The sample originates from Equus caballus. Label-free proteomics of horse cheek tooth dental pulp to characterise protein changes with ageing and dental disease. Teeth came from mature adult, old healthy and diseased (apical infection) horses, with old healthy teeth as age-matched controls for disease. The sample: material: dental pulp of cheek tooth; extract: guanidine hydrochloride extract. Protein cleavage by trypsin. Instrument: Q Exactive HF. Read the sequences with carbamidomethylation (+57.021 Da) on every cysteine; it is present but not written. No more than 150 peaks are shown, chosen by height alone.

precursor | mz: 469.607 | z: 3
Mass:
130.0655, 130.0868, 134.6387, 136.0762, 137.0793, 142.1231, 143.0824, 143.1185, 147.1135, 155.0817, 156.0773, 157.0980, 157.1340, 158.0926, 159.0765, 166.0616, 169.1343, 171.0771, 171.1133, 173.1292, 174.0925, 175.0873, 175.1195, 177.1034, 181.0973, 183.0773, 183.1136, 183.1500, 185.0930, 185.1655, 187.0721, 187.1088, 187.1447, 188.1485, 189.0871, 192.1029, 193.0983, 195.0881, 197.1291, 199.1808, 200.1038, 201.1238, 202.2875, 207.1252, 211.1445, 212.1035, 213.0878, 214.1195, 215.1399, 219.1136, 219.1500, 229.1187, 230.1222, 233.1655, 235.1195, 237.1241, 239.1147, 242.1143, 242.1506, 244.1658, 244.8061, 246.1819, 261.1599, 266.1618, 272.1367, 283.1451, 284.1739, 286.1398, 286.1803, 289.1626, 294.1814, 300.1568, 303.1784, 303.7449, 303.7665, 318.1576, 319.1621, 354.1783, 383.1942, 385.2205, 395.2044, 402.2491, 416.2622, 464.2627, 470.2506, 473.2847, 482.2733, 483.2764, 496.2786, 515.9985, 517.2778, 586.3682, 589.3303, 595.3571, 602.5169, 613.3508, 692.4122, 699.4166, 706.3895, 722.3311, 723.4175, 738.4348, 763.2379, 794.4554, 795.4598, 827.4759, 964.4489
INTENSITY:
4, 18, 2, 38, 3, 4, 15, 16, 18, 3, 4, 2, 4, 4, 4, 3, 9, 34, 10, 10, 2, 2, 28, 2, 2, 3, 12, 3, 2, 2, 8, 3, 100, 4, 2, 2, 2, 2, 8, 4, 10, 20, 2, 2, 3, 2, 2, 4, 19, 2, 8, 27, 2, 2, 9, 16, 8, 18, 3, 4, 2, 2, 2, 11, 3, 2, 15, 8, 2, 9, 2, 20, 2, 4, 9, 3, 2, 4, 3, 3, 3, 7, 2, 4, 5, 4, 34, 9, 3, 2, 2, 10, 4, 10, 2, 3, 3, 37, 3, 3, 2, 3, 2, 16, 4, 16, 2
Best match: TLLDAVAQLPTHK 0.99
Chemical formula: C63H107N17O19; Theoretical neutral mass: 1405.7929 Da; Share of listed intensity explained: 36%; Bond coverage: 8 of 12; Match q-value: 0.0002; Stretches of unproven order: T1-L2, L3-V6
Ion assignments: 130.09 y1-NH3, 147.11 y1, 187.14 a2, 188.15 a2 M+1, 197.13 b2-H2O, 215.14 b2, 242.15 internal AVA, 266.16 y2-H2O, 284.17 y2, 286.14 internal DAV, 300.16 internal LDA, 385.22 y3, 464.26 y4-H2O, 482.27 y4, 483.28 y4 M+1, 496.28 b5-H2O, 595.36 y5, 706.39 y6-NH3, 723.42 y6, 794.46 y7, 795.46 y7 M+1